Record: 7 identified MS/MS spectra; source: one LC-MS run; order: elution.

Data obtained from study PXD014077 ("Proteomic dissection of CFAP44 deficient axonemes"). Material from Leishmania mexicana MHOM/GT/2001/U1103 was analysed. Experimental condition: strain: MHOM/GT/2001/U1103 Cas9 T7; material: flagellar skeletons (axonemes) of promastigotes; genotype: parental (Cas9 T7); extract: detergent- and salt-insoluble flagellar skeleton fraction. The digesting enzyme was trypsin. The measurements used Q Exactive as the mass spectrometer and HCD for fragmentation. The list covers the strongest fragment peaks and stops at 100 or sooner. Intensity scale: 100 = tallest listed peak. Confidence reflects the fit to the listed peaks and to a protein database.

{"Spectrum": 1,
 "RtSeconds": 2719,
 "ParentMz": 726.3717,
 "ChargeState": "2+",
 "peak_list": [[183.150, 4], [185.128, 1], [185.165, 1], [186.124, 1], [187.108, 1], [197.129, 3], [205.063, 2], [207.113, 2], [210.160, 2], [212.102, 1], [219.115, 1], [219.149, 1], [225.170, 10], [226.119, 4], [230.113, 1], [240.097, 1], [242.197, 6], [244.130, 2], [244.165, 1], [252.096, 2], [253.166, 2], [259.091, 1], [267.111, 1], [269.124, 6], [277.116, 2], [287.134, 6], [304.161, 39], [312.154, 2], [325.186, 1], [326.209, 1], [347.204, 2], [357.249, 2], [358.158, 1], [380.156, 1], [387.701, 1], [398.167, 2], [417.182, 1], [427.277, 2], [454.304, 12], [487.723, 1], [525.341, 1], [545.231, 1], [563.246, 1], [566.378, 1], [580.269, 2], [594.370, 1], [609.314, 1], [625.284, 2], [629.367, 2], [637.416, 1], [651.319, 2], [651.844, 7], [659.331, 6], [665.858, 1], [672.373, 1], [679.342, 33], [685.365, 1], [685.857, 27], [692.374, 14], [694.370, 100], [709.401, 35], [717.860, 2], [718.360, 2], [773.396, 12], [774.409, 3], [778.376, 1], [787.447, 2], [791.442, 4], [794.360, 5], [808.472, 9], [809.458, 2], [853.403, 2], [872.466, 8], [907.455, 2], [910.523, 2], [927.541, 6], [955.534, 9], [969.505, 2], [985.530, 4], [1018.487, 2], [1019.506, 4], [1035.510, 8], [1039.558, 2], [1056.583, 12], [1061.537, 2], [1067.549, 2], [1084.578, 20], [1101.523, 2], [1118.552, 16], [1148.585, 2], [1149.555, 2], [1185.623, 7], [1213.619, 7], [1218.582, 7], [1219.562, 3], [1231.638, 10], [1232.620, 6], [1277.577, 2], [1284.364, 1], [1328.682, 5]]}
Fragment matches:
- 304.16: y(2) +ER
- 580.27: y(4) +FE
- 679.34: y(5) +V
- 794.36: y(6) +D
- 907.46: y(7) +L
- 1035.51: y(8) +Q
- 773.40: b(6)
- 872.47: b(7) +V
- 1148.59: b(9) +FE
- 287.13: y(2)-NH3
- 563.25: y(4)-NH3
- 1018.49: y(8)-NH3
- 1118.55: y(9)-CH4SO
- 1231.64: y(10)-CH4SO
- 253.17: b(2)-NH3
- 594.37: b(5)-CH4SO
- 709.40: b(6)-CH4SO
- 808.47: b(7)-CH4SO
- 955.53: b(8)-CH4SO
- 1084.58: b(9)-CH4SO
- 1213.62: b(10)-CH4SO
- 242.20: a(2)
- 694.37: precursor-CH4SO++
- 717.86: precursor-NH3++
- 718.36: precursor-NH3++ isotope
First choice: RLM(+15.99)QLDVFEER (0.99)
Formula: C62H102N18O20S | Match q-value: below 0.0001 | Species: Leishmania mexicana | Order not shown by the fragments: R1-M3, F8-E9, E10-R11

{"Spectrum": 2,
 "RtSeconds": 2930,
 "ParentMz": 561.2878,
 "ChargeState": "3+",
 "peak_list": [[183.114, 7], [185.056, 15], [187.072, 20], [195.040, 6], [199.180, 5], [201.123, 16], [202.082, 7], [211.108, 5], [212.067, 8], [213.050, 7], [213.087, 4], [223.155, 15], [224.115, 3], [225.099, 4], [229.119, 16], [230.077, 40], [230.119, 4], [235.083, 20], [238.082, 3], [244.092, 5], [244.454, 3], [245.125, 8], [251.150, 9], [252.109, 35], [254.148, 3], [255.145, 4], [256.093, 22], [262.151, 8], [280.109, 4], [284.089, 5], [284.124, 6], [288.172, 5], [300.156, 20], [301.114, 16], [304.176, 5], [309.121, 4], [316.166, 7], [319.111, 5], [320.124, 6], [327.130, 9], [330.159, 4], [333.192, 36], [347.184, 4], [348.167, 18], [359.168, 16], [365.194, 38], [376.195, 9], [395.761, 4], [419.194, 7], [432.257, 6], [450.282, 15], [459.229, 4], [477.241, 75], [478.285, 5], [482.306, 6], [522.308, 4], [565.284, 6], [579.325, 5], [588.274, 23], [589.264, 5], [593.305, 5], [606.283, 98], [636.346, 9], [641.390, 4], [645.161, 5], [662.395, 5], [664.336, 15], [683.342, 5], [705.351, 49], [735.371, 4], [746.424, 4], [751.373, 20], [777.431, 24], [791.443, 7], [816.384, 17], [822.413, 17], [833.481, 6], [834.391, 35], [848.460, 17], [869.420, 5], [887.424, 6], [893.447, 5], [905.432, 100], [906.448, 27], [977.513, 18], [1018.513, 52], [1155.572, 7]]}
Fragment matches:
- 262.15: y(2) +SR
- 376.20: y(3) +N
- 477.24: y(4) +T
- 606.28: y(5) +E
- 705.35: y(6) +V
- 834.39: y(7) +E
- 905.43: y(8) +A
- 1018.51: y(9) +L
- 1155.57: y(10) +H
- 187.07: b(2) +AD
- 300.16: b(3) +L
- 664.34: b(6) +LNH
- 777.43: b(7) +L
- 848.46: b(8) +A
- 977.51: b(9) +E
- 245.13: y(2)-NH3
- 359.17: y(3)-NH3
- 459.23: y(4)-H2O
- 230.12: y(4)-H2O++
- 588.27: y(5)-H2O
- 589.26: y(5)-NH3
- 816.38: y(7)-H2O
- 887.42: y(8)-H2O
- 683.34: y(12)-NH3++
- 636.35: a(6)
- 201.12: internal-DL-CO
- 202.08: internal-NS
- 223.16: internal-HL-CO
- 224.12: internal-NH-CO
- 229.12: internal-DL
- 251.15: internal-HL
- 252.11: internal-NH
- 365.19: internal-LNH
First choice: ADLLNHLAEVETNSR (0.99)
Formula: C70H116N22O26 | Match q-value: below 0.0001 | Species: Leishmania mexicana | Order not shown by the fragments: A1-D2, L4-N5, S14-R15

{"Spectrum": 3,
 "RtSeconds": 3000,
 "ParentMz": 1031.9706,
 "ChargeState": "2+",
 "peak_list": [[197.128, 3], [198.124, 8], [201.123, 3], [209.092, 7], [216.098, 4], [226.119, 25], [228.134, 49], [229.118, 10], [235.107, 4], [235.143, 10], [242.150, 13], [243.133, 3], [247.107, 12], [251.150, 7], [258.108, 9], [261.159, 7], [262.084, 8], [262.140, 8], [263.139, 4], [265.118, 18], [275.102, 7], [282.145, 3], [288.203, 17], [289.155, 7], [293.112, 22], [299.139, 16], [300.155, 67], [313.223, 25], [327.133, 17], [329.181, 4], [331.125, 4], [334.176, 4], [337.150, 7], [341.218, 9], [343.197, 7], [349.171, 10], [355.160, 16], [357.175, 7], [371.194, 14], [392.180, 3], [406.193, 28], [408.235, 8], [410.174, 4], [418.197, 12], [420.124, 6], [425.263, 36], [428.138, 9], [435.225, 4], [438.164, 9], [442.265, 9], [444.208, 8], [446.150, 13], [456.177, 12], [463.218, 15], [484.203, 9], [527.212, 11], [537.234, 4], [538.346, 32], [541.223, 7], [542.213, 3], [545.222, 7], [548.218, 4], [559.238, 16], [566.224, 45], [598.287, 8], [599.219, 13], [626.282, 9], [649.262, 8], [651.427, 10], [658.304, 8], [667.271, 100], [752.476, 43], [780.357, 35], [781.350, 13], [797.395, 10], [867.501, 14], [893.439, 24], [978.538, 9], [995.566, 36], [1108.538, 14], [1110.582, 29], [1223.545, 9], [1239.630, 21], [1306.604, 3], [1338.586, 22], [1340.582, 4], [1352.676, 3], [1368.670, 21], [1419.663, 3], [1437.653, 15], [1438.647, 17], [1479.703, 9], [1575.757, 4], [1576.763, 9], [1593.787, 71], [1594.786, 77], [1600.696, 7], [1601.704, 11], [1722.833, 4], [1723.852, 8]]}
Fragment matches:
- 262.14: y(2) +DK
- 349.17: y(3) +S
- 406.19: y(4) +G
- 566.22: y(5) +C(+57.02)
- 667.27: y(6) +T
- 780.36: y(7) +I
- 893.44: y(8) +L
- 1108.54: y(10) +SQ
- 1338.59: y(12) +DD
- 1437.65: y(13) +V
- 300.16: b(3) +AVE
- 463.22: b(4) +Y
- 626.28: b(5) +Y
- 548.22: y(5)-H2O
- 649.26: y(6)-H2O
- 282.15: b(3)-H2O
- 1479.70: b(13)-H2O
- 435.23: a(4)
- 598.29: a(5)
- 329.18: internal-SQL
- 331.13: internal-DSQ
- 392.18: internal-VEY
- 438.16: internal-EYY-H2O
- 442.27: internal-SQLI
- 444.21: internal-DSQL
- 446.15: internal-DDSQ
- 456.18: internal-EYY
- 1438.65: y(13) isotope
First choice: AVEYYVDDSQLITC(+57.02)GSDK (0.99)
Formula: C88H135N21O34S | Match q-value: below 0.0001 | Species: Leishmania mexicana | Order not shown by the fragments: A1-E3, S9-Q10, D17-K18
Further peaks fit a co-eluting peptide: VAGLEPQEEDQDTILHIR (2+, m/z 1032.02): b(3) 228.13, y(2) 288.20, b(4) 341.22, y(3) 425.26, y(4) 538.35, y(5) 651.43, y(6) 752.48, y(7) 867.50, y(8) 995.57, y(10) 1239.63, y(11) 1368.67, y(13) 1593.79, y(14) 1722.83

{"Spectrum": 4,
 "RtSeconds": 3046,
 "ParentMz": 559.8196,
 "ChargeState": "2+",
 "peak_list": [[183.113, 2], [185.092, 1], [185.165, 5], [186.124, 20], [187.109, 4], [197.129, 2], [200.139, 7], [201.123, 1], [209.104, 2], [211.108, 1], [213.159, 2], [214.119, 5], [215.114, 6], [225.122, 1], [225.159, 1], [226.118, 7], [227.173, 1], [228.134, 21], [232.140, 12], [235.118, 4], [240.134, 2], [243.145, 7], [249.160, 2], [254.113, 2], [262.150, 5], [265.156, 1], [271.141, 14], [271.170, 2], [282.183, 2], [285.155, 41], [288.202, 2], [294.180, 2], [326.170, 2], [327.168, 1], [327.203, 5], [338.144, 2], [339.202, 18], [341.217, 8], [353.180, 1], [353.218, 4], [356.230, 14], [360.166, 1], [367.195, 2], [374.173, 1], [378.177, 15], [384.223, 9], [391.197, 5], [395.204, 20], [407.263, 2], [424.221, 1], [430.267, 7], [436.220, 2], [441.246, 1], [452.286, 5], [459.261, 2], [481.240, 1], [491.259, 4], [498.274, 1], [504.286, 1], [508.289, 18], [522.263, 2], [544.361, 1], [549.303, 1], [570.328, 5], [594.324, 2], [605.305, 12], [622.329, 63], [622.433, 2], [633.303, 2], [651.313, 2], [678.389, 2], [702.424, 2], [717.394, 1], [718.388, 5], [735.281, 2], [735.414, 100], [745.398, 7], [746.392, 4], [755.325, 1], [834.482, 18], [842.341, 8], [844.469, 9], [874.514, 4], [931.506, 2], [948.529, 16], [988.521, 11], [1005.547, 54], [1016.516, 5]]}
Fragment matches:
- 232.14: y(2) +GR
- 395.20: y(3) +Y
- 508.29: y(4) +L
- 622.33: y(5) +N
- 735.41: y(6) +L
- 834.48: y(7) +V
- 948.53: y(8) +N
- 1005.55: y(9) +G
- 285.16: b(3) +IGN
- 384.22: b(4) +V
- 215.11: y(2)-NH3
- 378.18: y(3)-NH3
- 491.26: y(4)-NH3
- 605.31: y(5)-NH3
- 718.39: y(6)-NH3
- 931.51: y(8)-NH3
- 988.52: y(9)-NH3
- 367.20: b(4)-NH3
- 594.32: b(6)-NH3
- 356.23: a(4)
- 185.17: internal-VL-CO
- 186.12: internal-NV-CO
- 200.14: internal-LN-CO
- 213.16: internal-VL
- 214.12: internal-NV
- 228.13: internal-LN
- 271.14: internal-GNV
- 327.20: internal-NVL
- 341.22: internal-LNL
- 391.20: internal-NLY
- 441.25: internal-NVLN
First choice: IGNVLNLYGR (0.99)
Formula: C50H83N15O14 | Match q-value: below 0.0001 | Species: Leishmania mexicana | Order not shown by the fragments: G9-R10

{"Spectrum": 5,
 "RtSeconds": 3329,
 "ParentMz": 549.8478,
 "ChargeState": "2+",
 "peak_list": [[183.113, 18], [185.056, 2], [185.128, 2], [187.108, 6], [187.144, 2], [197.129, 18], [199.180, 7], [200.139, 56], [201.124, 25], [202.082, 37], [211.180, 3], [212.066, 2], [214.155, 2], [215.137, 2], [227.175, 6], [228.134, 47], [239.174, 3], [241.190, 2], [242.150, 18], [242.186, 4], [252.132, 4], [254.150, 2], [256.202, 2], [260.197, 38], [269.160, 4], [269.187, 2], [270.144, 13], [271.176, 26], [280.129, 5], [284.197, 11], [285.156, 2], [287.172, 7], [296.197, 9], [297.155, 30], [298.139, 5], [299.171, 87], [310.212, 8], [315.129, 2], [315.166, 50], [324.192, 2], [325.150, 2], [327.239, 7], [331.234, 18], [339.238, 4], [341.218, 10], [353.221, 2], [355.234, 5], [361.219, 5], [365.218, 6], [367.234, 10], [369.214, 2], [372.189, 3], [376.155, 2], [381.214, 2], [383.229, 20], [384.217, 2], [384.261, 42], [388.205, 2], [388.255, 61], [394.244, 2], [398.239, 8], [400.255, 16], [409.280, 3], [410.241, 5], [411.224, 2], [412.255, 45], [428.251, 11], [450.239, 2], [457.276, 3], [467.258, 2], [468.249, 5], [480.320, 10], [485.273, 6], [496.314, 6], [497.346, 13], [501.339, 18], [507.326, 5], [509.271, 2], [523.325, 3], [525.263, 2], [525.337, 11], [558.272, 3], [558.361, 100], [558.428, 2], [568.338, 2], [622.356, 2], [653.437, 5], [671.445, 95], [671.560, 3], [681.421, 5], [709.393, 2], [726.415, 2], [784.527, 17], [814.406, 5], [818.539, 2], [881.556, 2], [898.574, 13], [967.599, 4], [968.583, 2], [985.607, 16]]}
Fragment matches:
- 260.20: y(2) +IK
- 331.23: y(3) +A
- 388.26: y(4) +G
- 501.34: y(5) +I
- 558.36: y(6) +G
- 671.45: y(7) +I
- 784.53: y(8) +I
- 898.57: y(9) +N
- 985.61: y(10) +S
- 201.12: b(2) +LS
- 315.17: b(3) +N
- 428.25: b(4) +I
- 242.19: y(2)-H2O
- 967.60: y(10)-H2O
- 968.58: y(10)-NH3
- 183.11: b(2)-H2O
- 297.16: b(3)-H2O
- 298.14: b(3)-NH3
- 410.24: b(4)-H2O
- 411.22: b(4)-NH3
- 523.33: b(5)-H2O
- 287.17: a(3)
- 400.26: a(4)
- 185.13: internal-AI
- 199.18: internal-II-CO
- 200.14: internal-NI-CO
- 202.08: internal-SN
- 227.18: internal-II
- 228.13: internal-NI
- 242.15: internal-IGA
- 284.20: internal-IIG
- 299.17: internal-GIGA
- 341.22: internal-NII
- 355.23: internal-IGAI
- 398.24: internal-NIIG
First choice: LSNIIGIGAIK (0.99)
Formula: C50H91N13O14 | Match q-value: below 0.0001 | Species: Leishmania mexicana | Order not shown by the fragments: I10-K11

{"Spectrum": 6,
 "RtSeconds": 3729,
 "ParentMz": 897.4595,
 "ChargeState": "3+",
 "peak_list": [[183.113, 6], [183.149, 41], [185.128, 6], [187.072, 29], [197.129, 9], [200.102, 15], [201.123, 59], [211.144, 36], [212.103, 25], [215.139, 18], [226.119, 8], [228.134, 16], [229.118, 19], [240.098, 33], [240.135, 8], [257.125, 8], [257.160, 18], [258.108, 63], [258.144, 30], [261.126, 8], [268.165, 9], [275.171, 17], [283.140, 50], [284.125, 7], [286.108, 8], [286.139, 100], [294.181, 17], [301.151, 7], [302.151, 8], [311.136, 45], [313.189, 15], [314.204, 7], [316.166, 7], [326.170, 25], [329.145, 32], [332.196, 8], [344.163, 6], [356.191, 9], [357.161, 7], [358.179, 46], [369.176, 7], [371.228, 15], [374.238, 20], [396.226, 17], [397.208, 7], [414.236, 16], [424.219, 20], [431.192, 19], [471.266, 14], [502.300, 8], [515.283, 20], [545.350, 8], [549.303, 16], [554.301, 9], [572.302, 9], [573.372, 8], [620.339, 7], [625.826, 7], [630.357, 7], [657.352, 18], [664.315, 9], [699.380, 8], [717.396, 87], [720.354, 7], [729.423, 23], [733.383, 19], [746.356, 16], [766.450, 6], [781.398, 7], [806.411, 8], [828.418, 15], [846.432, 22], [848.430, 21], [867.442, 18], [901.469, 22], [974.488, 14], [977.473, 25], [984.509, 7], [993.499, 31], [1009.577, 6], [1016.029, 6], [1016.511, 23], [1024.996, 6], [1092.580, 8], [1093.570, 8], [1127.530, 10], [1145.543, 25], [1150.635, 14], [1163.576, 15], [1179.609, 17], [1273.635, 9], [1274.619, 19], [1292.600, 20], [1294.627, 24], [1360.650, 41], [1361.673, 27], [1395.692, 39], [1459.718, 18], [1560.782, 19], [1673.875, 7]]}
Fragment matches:
- 275.17: y(2) +QK
- 374.24: y(3) +V
- 502.30: y(4) +Q
- 630.36: y(5) +Q
- 729.42: y(6) +V
- 901.47: y(8) +GD
- 1016.51: y(9) +D
- 1145.54: y(10) +E
- 1273.64: y(11) +K
- 1360.65: y(12) +S
- 1459.72: y(13) +V
- 1560.78: y(14) +T
- 1673.88: y(15) +L
- 1016.03: y(18)++ +PIM(+15.99)
- 187.07: b(2) +EG
- 258.11: b(3) +A
- 329.15: b(4) +A
- 257.16: y(2)-H2O
- 258.14: y(2)-NH3
- 1127.53: y(10)-H2O
- 828.42: y(15)-H2O++
- 240.10: b(3)-H2O
- 311.14: b(4)-H2O
- 424.22: b(5)-H2O
- 301.15: a(4)
- 200.10: internal-GAA
- 313.19: internal-GAAL
- 316.17: internal-FAP
- 332.20: internal-ALF
- 356.19: internal-VQQ
- 358.18: internal-PIM(+15.99)
- 471.27: internal-PIM(+15.99)L
First choice: EGAALFAPIM(+15.99)LTVSKEDGDVQQVQK (0.99)
Formula: C117H192N30O40S | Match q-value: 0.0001 | Order not shown by the fragments: E1-G2, L5-A7, P8-M10, G18-D19, Q24-K25

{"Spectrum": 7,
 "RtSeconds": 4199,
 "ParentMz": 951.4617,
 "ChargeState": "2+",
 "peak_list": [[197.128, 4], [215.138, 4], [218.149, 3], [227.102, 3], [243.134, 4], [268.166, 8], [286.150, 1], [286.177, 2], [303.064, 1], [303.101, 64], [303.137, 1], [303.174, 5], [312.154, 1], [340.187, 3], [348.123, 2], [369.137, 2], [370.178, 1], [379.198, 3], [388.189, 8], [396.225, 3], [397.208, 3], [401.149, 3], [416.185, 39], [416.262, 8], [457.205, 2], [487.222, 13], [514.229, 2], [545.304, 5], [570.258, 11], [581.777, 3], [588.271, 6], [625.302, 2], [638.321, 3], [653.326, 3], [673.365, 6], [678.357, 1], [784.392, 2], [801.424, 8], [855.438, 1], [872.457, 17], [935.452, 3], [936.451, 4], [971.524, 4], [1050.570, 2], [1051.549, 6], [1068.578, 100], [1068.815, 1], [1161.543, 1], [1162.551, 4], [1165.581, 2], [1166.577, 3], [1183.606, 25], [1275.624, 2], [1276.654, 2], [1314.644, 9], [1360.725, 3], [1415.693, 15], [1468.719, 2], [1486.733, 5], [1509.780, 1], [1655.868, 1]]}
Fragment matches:
- 303.17: y(2) +QR
- 416.26: y(3) +L
- 545.30: y(4) +E
- 673.37: y(5) +Q
- 801.42: y(6) +Q
- 872.46: y(7) +A
- 971.52: y(8) +V
- 1068.58: y(9) +P
- 1183.61: y(10) +D
- 1314.64: y(11) +M
- 1415.69: y(12) +T
- 1486.73: y(13) +A
- 303.10: b(2) +(+42.01)-ME
- 416.19: b(3) +L
- 487.22: b(4) +A
- 588.27: b(5) +T
- 286.15: y(2)-NH3
- 784.39: y(6)-NH3
- 855.44: y(7)-NH3
- 1050.57: y(9)-H2O
- 1051.55: y(9)-NH3
- 1166.58: y(10)-NH3
- 1468.72: y(13)-H2O
- 570.26: b(5)-H2O
- 388.19: a(3)
- 197.13: internal-PV
- 215.14: internal-EL-CO
- 243.13: internal-EL
- 268.17: internal-PVA
- 286.18: internal-LAT
- 312.15: internal-DPV
- 348.12: internal-TMD
- 396.23: internal-PVAQ
- 457.21: internal-AQQE
- 653.33: internal-PVAQQE
First choice: (+42.01)-MELATMDPVAQQELQR (0.99)
Formula: C79H132N22O28S2 | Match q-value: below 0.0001 | Species: Leishmania mexicana | Order not shown by the fragments: M1-E2, Q15-R16